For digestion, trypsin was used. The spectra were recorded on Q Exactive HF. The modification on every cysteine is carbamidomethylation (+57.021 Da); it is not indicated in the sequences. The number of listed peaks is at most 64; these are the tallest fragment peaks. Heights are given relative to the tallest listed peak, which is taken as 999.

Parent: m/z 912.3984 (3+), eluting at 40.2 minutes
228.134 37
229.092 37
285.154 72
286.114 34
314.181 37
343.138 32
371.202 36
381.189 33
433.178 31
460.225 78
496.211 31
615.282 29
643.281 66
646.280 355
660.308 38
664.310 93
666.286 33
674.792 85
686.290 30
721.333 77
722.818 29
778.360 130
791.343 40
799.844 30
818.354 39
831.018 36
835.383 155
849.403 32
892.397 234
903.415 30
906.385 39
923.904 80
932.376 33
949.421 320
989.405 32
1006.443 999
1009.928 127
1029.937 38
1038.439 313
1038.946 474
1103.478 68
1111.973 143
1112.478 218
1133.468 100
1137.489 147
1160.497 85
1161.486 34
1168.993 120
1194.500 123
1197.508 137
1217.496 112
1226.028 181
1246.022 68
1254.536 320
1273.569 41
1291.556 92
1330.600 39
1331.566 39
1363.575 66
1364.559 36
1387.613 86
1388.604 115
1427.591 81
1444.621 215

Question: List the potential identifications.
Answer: GGIGGGNFGGDRGGNGGGPGMGGGGGGGFNGNR, probability 99%

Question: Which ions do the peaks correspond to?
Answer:
* 228.134 = b3
* 229.092 = int(GGN)
* 285.154 = b4
* 286.114 = int(NGN)
* 381.189 = b6-H2O
* 433.178 = int(FNGN)
* 460.225 = y4
* 496.211 = b7-NH3
* 643.281 = b8-NH3
* 646.280 = y15 2+
* 660.308 = b8
* 664.310 = y6
* 666.286 = y16-NH3 2+
* 674.792 = y16 2+
* 721.333 = y7
* 722.818 = b18 2+
* 778.360 = y8
* 791.343 = b20-NH3 2+
* 799.844 = b20 2+
* 818.354 = y9-NH3
* 835.383 = y9
* 892.397 = y10
* 906.385 = precursor-H2O 3+
* 923.904 = y22 2+
* 949.421 = y11
* 989.405 = y12-NH3
* 1006.443 = y12
* 1009.928 = y24 2+
* 1029.937 = y25-NH3 2+
* 1038.439 = y25 2+
* 1038.946 = y25 2+ 13C
* 1103.478 = y26-NH3 2+
* 1111.973 = y26 2+
* 1112.478 = y26 2+ 13C
* 1137.489 = y13
* 1160.497 = y27-NH3 2+
* 1168.993 = y27 2+
* 1194.500 = y14
* 1197.508 = y28 2+
* 1217.496 = y29-NH3 2+
* 1226.028 = y29 2+
* 1246.022 = y30-NH3 2+
* 1254.536 = y30 2+
* 1273.569 = b15
* 1291.556 = y15
* 1330.600 = b16
* 1331.566 = y16-NH3
* 1387.613 = b17
* 1388.604 = b17 13C
* 1427.591 = b18-NH3
* 1444.621 = b18

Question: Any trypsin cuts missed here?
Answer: 1 altogether: after R12.

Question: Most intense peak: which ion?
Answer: m/z 1006.443: y12, the last 12 residues (GGGGGGGFNGNR), charge 1+.

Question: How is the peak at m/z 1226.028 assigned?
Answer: m/z 1226.028 is labelled y29 2+, which refers to the last 29 residues (GGNFGGDRGGNGGGPGMGGGGGGGFNGNR), charge 2+.

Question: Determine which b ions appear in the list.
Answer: b3, b4, b8, b15, b16, b17, b18 and b20.